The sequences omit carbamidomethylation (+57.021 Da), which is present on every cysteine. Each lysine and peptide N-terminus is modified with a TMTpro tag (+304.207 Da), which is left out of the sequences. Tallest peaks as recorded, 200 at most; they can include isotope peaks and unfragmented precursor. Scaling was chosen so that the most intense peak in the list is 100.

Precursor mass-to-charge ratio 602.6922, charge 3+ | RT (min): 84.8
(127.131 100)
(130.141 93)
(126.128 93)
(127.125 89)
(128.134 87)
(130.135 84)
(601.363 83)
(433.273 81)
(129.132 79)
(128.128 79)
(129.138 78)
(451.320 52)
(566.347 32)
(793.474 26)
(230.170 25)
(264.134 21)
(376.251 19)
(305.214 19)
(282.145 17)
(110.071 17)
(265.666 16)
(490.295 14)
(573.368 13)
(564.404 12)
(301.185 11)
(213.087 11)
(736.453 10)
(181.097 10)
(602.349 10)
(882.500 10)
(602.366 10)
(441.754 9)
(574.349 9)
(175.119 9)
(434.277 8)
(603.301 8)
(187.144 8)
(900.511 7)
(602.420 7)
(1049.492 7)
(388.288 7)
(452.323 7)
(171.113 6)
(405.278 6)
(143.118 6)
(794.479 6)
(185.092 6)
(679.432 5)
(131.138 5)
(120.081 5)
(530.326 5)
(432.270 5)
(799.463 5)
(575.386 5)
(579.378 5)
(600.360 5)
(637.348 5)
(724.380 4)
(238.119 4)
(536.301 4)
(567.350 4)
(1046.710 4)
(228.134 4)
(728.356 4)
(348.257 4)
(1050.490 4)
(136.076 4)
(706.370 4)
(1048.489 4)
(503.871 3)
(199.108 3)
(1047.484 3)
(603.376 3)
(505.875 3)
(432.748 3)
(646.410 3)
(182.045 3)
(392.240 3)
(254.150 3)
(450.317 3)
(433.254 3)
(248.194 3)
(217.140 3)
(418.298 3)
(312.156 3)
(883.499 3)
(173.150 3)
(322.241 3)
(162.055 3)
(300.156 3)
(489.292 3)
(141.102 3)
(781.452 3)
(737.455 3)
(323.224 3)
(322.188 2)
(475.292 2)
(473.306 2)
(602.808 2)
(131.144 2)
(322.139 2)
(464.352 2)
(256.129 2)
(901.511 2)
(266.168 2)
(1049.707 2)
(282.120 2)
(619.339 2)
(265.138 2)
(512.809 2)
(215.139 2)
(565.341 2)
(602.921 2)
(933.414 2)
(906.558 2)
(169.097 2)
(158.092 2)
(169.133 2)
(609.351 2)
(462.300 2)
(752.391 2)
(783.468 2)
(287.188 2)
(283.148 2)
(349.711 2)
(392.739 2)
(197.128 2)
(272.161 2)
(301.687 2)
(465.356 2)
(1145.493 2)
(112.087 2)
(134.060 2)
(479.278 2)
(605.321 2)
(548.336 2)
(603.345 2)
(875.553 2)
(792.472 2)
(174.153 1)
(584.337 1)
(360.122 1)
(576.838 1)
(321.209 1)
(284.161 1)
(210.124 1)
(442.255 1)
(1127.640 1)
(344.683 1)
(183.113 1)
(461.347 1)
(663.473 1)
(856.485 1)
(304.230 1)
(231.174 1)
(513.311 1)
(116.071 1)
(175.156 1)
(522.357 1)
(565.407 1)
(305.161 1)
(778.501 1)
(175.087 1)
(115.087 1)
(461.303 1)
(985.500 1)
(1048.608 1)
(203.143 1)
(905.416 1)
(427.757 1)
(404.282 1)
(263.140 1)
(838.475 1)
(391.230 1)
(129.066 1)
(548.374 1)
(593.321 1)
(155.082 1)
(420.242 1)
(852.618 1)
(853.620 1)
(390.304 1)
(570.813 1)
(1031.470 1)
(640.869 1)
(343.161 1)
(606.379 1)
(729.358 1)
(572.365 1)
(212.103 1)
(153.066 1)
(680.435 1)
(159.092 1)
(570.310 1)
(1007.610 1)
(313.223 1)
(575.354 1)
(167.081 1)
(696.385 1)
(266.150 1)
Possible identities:
* QPAPTTIGGLN[Deamidated]K 99%
Error: +0.2 ppm
Cleavages seen: 9 of 11
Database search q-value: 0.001
Protein's organism: Homo sapiens
Stretches of unproven order: A3-T5
Ions assigned: 127.13 [reporter] | 130.14 [reporter] | 126.13 [reporter] | 127.13 [reporter] | 128.13 [reporter] | 130.14 [reporter] | 433.27 [b1] | 129.13 [reporter] | 128.13 [reporter] | 129.14 [reporter] | 451.32 [y1] | 566.35 [y2] | 793.47 [y5] | 305.21 [intact tag] | 282.15 [internal-PTT-H2O] | 573.37 [a3] | 736.45 [y4] | 882.50 [b6-H2O] | 434.28 [b1 13C] | 900.51 [b6] | 452.32 [y1 13C] | 405.28 [a1] | 794.48 [y5 13C] | 679.43 [y3] | 131.14 [reporter] | 530.33 [b2] | 799.46 [b5] | 567.35 [y2 13C] | 228.13 [internal-IGG] | 254.15 [internal-TIG-H2O] | 883.50 [b6-H2O 13C] | 300.16 [internal-PTT] | 781.45 [b5-H2O] | 737.46 [y4 13C] | 131.14 [reporter] | 901.51 [b6 13C] | 906.56 [y6] | 283.15 [internal-PTT-H2O 13C] | 272.16 [internal-TIG] | 548.34 [y2-H2O] | 584.34 [b3-NH3] | 1127.64 [b9] | 343.16 [internal-GGLN[Deamidated]] | 680.44 [y3 13C] | 1007.61 [y7] | 266.15 [internal-PAP]

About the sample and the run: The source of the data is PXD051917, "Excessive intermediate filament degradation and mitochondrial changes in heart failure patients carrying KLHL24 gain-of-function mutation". The sample material stems from Homo sapiens. Digested with trypsin. Data were collected with HCD fragmentation on Orbitrap Exploris 480.